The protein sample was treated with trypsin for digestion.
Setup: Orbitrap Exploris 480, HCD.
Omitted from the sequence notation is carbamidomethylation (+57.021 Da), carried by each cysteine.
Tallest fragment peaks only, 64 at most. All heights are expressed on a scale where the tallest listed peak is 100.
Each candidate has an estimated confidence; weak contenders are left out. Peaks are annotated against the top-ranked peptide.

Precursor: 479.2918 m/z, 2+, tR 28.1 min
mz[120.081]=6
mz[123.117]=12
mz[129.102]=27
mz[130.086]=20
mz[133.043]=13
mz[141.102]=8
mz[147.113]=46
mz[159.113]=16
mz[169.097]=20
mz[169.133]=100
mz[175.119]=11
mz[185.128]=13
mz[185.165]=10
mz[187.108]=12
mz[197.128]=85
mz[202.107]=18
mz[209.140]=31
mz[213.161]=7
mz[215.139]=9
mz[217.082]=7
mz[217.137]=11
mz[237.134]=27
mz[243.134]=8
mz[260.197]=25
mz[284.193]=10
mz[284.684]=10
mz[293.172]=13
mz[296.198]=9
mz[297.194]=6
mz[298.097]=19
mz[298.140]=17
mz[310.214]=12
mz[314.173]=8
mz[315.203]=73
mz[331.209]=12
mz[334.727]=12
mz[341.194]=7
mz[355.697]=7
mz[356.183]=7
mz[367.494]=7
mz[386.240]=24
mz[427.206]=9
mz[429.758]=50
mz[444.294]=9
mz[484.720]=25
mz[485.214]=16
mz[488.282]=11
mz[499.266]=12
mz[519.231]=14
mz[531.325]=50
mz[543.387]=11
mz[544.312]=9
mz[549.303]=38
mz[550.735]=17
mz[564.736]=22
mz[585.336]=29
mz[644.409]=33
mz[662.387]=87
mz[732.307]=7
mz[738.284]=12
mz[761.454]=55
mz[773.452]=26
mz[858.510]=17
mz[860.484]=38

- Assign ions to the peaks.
  y1-H2O 129.102, y1-NH3 130.086, internal AP-CO 141.102, y1 147.113, internal AP 169.097, a2 169.133, internal VI-CO 185.165, b2 197.128, internal VI 213.161, b3 296.198, y3-H2O 297.194, internal PVI 310.214, y3 315.203, y4 386.240, y8++ 429.758, internal PVIYA 544.312, y5 549.303, y6 662.387, y7 761.454, y8 858.510

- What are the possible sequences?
  VPVIYAPAK
Reliability: 99%
Likely also present: VSEISIVGR, 2+, precursor 480.28. Ions: y1 175.119, b2 187.108, y3 331.209, y4 444.294, y5 531.325, y6 644.409, y7 773.452, y8 860.484